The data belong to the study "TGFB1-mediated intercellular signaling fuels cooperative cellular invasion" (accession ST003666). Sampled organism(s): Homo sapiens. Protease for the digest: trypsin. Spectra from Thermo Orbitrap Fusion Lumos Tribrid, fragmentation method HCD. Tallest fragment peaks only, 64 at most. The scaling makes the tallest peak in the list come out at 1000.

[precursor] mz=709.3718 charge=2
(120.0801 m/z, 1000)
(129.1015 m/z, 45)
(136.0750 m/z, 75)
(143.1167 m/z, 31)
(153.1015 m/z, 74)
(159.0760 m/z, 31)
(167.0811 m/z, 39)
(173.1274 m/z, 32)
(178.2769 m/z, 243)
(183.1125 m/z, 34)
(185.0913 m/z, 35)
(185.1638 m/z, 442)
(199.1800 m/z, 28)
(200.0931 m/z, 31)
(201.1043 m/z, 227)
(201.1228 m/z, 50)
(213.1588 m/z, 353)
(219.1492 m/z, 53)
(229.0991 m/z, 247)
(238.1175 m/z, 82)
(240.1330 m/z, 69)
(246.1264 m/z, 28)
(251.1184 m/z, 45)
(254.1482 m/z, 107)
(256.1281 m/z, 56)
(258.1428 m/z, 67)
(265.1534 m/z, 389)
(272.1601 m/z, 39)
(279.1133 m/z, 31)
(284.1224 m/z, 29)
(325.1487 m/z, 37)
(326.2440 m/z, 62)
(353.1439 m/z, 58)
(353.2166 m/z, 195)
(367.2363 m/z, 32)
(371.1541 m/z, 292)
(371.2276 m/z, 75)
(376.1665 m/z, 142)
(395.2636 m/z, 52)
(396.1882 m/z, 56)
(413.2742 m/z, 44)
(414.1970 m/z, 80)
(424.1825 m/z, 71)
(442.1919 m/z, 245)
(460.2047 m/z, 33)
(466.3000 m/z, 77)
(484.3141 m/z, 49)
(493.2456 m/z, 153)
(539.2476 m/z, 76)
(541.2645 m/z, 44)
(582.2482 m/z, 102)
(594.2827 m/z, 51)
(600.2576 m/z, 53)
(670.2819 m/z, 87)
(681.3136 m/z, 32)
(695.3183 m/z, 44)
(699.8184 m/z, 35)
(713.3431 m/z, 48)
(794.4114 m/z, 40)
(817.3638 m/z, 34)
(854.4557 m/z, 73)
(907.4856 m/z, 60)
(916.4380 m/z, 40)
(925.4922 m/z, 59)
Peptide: VIISAPSADAPMFV
Confidence: 99%
Modifications: none
Theoretical neutral mass: 1416.7323 Da
Precursor error: -2.3 ppm
Matched intensity: 71%
Cleavages seen: 8 of 13
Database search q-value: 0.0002
Source protein: Glyceraldehyde-3-phosphate dehydrogenase (GAPDH, P04406)
Neutral mass: 1416.729 Da
Order not fixed by the main ion series: V1-I2, P6-D9, F13-V14
What each peak is: imm. F (120.0801); int SA (159.0760); int PS-H2O (167.0811); int IS-CO (173.1274); int IS-H2O (183.1125); int PS (185.0913); a2 (185.1638); int PM-CO (201.1043); int IS (201.1228); b2 (213.1588); int PM (229.0991); int SAP-H2O (238.1175); int MF-CO (251.1184); int ISA-H2O (254.1482); int SAP (256.1281); y2 (265.1534); int ISA (272.1601); int MF (279.1133); int DAP (284.1224); b3 (326.2440); int PSAD (371.1541); int PMF (376.1665); b4-H2O (395.2636); y3 (396.1882); b4 (413.2742); int PSADA (442.1919); b5-H2O (466.3000); b5 (484.3141); y4 (493.2456); int PSADAP (539.2476); b9 (854.4557); b10-H2O (907.4856); b10 (925.4922)